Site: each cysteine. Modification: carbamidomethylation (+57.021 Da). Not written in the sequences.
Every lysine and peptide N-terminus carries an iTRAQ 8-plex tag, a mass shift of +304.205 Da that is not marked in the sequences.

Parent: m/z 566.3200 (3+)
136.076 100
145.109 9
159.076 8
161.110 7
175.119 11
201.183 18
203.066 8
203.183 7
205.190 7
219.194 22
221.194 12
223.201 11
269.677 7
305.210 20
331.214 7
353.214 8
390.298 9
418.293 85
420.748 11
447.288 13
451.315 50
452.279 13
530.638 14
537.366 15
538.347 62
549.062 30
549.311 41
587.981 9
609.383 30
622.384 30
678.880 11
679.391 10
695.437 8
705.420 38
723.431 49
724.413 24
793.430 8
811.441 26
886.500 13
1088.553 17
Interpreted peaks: [(136.076, "immonium Y"), (159.076, "int. GT"), (203.066, "int. SD"), (269.677, "y2(2+)"), (305.210, "cleaved tag"), (390.298, "a1"), (418.293, "b1"), (451.315, "y1"), (537.366, "a2"), (538.347, "y2"), (609.383, "y3"), (622.384, "b3"), (695.437, "a4"), (705.420, "b4-H2O"), (723.431, "b4"), (724.413, "y4"), (793.430, "y5-H2O"), (811.441, "y5"), (886.500, "b5"), (1088.553, "b7")]
Ranking:
#1 LFGTYSDASK - 99%
Elemental formula: C63[13C]14H121N17[15N]2O23
Precursor mass error: +5.2 ppm
Intensity explained: 69%
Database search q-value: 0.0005
Observed mass: 1695.938 Da
Residues whose order the peaks leave open: F2-G3

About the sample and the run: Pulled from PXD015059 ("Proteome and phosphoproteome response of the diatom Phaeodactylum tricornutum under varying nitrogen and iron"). The sample was obtained from Phaeodactylum tricornutum. Experimental condition: material: cells. Proteins were proteolysed with trypsin. Data were collected on LTQ Orbitrap Velos.